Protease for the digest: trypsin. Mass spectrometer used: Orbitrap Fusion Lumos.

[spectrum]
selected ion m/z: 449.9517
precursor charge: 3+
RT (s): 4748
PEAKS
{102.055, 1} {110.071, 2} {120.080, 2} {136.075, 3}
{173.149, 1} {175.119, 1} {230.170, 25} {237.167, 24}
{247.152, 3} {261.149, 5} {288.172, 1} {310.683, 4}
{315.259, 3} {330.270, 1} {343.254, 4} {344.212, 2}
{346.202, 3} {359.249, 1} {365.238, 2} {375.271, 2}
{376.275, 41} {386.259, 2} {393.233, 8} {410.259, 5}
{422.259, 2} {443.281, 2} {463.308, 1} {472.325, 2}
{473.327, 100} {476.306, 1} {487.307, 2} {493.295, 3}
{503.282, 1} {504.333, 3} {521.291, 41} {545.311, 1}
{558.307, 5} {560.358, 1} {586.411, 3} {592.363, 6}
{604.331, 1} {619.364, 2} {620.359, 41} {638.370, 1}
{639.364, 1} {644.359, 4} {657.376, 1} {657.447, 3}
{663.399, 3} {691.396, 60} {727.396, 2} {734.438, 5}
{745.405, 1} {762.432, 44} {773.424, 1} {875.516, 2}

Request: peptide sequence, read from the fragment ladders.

Converting the precursor at m/z 449.9517 (3+) to neutral mass gives 1346.833 Da.

y-ion ladder, read starting at the C-terminus, from H2O plus a proton (19.018):
y1 376.275: +357.257 = K(+229.16)
y2 473.327: +97.052 = P
y3 586.411: +113.084 = L/I
y4 657.447: +71.036 = A
The whole peptide (MH+) lies 690.39 above the last y ion, matching a gap (residues unknown)

b series, N-terminal residue first, counted from a proton (1.007):
b1 393.233: +392.226 = Y with the terminal +229.16
b2 521.291: +128.058 = Q
b3 620.359: +99.068 = V
b4 691.396: +71.037 = A
b5 762.432: +71.036 = A
b6 875.516: +113.084 = L/I
From the last b ion to the whole peptide (MH+ - H2O): 454.31 = possibly K(+229.16) + P (order not shown)

Assigned peptide (+229.16)-YQVAALPK(+229.16), theoretical mass 1346.833 Da. Caveat: nothing in these steps tells L from I.

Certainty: 99%
Annotation:
136.08,Imm-Y
230.17,cleaved tag
237.17,y2^2+
359.25,y1-NH3
365.24,a1
376.28,y1
393.23,b1
473.33,y2
493.30,a2
503.28,b2-H2O
521.29,b2
586.41,y3
592.36,a3
620.36,b3
657.45,y4
663.40,a4
691.40,b4
734.44,a5
745.41,b5-NH3
762.43,b5
875.52,b6